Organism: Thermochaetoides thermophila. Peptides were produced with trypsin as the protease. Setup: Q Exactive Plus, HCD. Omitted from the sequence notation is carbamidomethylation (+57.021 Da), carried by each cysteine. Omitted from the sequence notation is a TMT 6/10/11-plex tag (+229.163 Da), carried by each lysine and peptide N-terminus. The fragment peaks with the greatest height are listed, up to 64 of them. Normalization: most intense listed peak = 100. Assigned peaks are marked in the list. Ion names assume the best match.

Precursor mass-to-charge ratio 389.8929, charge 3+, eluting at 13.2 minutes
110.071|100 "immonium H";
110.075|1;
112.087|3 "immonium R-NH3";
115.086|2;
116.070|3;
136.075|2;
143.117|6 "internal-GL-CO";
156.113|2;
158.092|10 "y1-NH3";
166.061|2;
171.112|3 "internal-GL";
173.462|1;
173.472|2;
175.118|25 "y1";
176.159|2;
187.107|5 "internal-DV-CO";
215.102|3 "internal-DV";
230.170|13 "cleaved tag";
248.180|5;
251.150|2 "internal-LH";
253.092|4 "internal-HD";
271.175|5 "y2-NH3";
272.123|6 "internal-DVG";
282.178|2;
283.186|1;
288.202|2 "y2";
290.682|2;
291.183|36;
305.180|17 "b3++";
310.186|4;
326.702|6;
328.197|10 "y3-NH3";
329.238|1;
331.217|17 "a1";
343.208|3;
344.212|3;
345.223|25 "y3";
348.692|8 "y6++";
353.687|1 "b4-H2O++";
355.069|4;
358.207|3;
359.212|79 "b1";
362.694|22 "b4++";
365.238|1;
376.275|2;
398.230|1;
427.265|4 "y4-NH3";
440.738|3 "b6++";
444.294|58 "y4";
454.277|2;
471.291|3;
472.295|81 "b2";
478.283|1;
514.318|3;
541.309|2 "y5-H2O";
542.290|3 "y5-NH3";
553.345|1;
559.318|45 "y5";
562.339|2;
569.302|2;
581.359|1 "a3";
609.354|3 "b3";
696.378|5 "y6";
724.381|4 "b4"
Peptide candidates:
- ELHDVGLR | 99%
Calculated mass: 1166.6611 Da; Precursor mass error: -3.6 ppm; Bond coverage: 7 of 7; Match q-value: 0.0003; Precursor neutral mass: 1166.657 Da; Residues the ladder does not order: none